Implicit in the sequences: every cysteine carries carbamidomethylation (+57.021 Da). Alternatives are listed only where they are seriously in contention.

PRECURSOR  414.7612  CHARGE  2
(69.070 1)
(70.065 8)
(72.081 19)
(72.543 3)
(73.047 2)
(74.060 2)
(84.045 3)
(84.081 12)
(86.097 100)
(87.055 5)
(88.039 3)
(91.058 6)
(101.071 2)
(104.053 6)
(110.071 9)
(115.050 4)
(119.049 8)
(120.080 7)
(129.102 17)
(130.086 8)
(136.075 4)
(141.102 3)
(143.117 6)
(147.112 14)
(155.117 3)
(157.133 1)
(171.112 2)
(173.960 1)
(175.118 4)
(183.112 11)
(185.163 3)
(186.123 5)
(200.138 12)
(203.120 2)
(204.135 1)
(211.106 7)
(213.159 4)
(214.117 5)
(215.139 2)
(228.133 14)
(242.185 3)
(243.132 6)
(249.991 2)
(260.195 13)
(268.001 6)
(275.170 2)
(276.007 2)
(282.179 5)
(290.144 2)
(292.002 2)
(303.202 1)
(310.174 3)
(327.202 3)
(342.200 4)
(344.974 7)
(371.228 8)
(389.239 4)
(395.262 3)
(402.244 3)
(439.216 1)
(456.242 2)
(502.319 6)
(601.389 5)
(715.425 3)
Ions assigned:
147.112  y_1+
260.195  y_2+
389.239  y_3+
502.319  y_4+
601.389  y_5+
715.425  y_6+
228.133  b_2+
327.202  b_3+
129.102  y_1-H2O+
130.086  y_1-NH3+
242.185  y_2-H2O+
371.228  y_3-H2O+
211.106  b_2-NH3+
310.174  b_3-NH3+
200.138  a_2+
185.163  internal VI-CO
186.123  internal NV-CO
213.159  internal VI
214.117  internal NV
215.139  internal IE-CO
243.132  internal IE
342.200  internal VIE
456.242  internal NVIE
72.081  V immonium
84.045  E-H2O immonium
84.081  K-NH3 immonium
86.097  L/I immonium
87.055  N immonium
Interpretation: LNVIELK [secure]
Modified residues: none | Error: -4.6 ppm | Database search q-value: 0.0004 | Protein match: Transcriptional regulatory protein ZraR (zraR, A0A0K2GHG5) | Location: 309-315 | Taxon: Nitrospira moscoviensis | Precursor neutral mass: 827.508 Da | Order taken from the database: none

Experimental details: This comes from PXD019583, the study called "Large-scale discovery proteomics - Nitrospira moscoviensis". Sample: Nitrospira moscoviensis. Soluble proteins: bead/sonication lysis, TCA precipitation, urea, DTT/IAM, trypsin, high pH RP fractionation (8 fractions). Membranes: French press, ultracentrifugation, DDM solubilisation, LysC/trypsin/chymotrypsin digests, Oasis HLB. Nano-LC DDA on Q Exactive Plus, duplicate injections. Proteins were digested with trypsin.